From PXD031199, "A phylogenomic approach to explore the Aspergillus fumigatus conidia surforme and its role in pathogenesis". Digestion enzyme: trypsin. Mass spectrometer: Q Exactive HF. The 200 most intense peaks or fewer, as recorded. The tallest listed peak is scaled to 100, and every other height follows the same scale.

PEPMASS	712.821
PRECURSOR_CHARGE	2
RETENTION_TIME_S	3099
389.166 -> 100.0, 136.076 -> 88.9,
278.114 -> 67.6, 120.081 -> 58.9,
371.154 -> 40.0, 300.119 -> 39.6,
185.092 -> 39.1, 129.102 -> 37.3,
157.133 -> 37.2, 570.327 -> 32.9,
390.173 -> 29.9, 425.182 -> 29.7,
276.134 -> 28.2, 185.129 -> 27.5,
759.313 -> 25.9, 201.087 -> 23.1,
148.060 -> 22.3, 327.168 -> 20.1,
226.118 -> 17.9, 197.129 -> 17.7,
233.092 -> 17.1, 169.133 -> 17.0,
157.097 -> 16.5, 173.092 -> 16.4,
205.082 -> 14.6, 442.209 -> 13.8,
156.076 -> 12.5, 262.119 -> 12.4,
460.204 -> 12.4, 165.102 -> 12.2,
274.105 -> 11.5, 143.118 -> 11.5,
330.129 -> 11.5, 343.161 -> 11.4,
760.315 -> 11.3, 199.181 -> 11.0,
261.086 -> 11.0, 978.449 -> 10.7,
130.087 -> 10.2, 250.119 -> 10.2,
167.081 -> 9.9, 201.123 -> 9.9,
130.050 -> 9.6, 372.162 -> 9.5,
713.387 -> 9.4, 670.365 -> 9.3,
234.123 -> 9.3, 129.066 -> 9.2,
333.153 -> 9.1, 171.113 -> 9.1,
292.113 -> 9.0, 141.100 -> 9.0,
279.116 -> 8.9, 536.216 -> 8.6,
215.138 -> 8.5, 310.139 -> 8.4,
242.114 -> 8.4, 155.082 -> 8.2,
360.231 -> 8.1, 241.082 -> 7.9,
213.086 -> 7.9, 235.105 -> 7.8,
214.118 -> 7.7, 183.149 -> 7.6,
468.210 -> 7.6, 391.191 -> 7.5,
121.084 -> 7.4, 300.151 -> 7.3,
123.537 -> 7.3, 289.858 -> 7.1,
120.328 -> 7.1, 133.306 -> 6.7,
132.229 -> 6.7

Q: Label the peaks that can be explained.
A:
m/z 120.081: immonium F
m/z 121.084: immonium F iso1
m/z 130.050: y1-18
m/z 136.076: immonium Y
m/z 148.060: y1
m/z 157.097: int(PS-28)
m/z 167.081: int(PS-18)
m/z 185.092: int(PS)
m/z 205.082: y2
m/z 234.123: int(NF-28)
m/z 242.114: int(PSG)
m/z 250.119: a2
m/z 261.086: b2-17
m/z 262.119: int(NF)
m/z 274.105: y3-18
m/z 276.134: int(FQ)
m/z 278.114: b2
m/z 279.116: b2 iso1
m/z 292.113: y3
m/z 300.119: int(PSD)
m/z 371.154: y4-18
m/z 389.166: y4
m/z 390.173: y4 iso1
m/z 425.182: b3
m/z 460.204: y5
m/z 468.210: int(PSDAP)
m/z 536.216: b4-17
m/z 759.313: y8
m/z 760.315: y8 iso1

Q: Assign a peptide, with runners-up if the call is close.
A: YNFQIPSDAPSGE, probability 0.99

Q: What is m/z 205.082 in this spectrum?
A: The peak at m/z 205.082 is y2: the last 2 residues (GE), charge 1+.